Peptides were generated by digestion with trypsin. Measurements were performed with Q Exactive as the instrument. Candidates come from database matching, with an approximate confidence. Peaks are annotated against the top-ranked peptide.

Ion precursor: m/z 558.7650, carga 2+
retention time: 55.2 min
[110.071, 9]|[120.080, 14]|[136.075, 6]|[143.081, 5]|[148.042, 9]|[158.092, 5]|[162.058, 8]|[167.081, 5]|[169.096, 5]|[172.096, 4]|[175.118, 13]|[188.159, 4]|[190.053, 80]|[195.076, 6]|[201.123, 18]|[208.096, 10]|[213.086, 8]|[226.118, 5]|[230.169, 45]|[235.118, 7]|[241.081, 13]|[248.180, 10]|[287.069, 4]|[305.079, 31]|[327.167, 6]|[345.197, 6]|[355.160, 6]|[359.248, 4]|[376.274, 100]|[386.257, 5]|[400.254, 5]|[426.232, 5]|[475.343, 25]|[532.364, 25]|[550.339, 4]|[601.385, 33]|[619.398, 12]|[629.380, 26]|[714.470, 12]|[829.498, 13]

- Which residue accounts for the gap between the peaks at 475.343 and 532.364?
  The gap comes to 57.021. The residue that fits is glycine (G), residue mass 57.021.

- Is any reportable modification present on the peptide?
  Yes. Reportable: acetylation on the N-terminus, oxidation on M1, phosphorylation on S4 and a TMT 6/10/11-plex tag on K7.

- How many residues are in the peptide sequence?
  7 residues long.

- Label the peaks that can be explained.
  376.27	y1
475.34	y2
532.36	y3
190.05	b1
305.08	b2
359.25	y1-NH3
601.39	y4-H3PO4
714.47	y5-H3PO4
829.50	y6-H3PO4
241.08	b2-CH4SO
287.07	b2-H2O
162.06	a1
230.17	intact tag

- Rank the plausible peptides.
  (+42.01)-M(+15.99)DLS(+79.97)GVK(+229.16) 0.85; alternatively (+42.01)-M(+15.99)DIS(+79.97)GVK(+229.16) 0.10
The I/L forms fit the peaks equally well.

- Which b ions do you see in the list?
  b1 and b2.

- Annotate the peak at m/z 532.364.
  Identity of m/z 532.364: y3 - the last 3 residues (GVK), charge 1+.